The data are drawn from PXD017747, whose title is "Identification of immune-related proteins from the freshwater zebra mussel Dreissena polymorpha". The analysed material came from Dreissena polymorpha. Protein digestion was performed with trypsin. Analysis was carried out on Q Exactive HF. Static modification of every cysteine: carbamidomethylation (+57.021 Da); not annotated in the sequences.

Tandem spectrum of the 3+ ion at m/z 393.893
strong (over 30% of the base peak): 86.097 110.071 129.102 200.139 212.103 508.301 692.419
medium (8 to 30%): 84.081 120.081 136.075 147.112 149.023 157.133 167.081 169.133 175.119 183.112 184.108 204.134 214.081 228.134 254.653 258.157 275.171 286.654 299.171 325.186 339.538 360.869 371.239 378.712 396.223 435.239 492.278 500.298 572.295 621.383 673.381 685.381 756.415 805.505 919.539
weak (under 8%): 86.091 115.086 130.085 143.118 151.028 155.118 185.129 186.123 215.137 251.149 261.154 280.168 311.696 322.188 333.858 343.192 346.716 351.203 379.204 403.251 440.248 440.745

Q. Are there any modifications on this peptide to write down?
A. Yes, this peptide has oxidation on M9.

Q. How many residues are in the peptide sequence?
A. 10 residues in total.

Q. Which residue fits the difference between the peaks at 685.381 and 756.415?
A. The distance between the peaks is 71.034, which fits the residue mass of alanine (A), 71.037.

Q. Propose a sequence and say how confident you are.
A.
1. VPNIAIHLM[+15.9949]R	firm

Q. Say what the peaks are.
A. 86.097: imm L/I | 110.071: imm H | 169.133: a2 | 175.119: y1 | 254.653: y4-CH4SO²⁺ | 258.157: y2-CH4SO | 286.654: y4²⁺ | 299.171: int NIA | 322.188: int AIH | 325.186: int PNI | 343.192: y5²⁺ | 346.716: y6-CH4SO²⁺ | 360.869: y9³⁺ | 371.239: y3-CH4SO | 378.712: y6²⁺ | 396.223: int PNIA | 435.239: y3 | 492.278: y8²⁺ | 508.301: y4-CH4SO | 572.295: y4 | 621.383: y5-CH4SO | 685.381: y5 | 692.419: y6-CH4SO | 756.415: y6 | 805.505: y7-CH4SO